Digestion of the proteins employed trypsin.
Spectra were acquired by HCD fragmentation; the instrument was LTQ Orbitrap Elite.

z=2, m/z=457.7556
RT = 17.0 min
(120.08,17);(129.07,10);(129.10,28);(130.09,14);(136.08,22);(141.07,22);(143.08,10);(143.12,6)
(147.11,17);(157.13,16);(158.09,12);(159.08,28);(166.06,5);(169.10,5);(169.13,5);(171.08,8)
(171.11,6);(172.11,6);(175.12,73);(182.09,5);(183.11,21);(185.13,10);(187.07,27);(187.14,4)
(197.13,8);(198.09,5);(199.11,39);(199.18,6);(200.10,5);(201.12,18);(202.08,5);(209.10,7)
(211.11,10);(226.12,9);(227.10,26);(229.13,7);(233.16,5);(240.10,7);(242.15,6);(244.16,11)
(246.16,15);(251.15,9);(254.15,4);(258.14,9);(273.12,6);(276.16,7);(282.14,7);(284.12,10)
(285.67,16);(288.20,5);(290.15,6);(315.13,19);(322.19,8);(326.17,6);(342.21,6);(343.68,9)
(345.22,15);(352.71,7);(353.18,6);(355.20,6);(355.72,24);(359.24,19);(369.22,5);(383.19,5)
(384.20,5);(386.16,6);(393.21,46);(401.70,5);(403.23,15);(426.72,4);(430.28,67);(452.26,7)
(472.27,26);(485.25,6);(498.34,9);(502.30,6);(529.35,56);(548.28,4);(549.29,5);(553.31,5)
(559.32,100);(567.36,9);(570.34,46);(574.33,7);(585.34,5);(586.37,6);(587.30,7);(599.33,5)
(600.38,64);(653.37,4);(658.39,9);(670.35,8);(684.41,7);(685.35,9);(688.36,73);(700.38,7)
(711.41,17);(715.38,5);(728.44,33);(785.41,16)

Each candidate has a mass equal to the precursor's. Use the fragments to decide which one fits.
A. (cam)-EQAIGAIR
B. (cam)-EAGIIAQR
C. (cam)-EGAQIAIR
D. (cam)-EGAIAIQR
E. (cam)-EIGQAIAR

Select A ((cam)-EQAIGAIR).

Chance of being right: 90%
Fragment matches: {"y1-NH3+": 158.09, "a1+": 159.08, "y1+": 175.12, "b1+": 187.07, "int AIG": 242.15, "y2+": 288.20, "b2+": 315.13, "y3-NH3+": 342.21, "y3+": 359.24, "b3+": 386.16, "y5+": 529.35, "y6+": 600.38, "y7-NH3+": 711.41, "y7+": 728.44}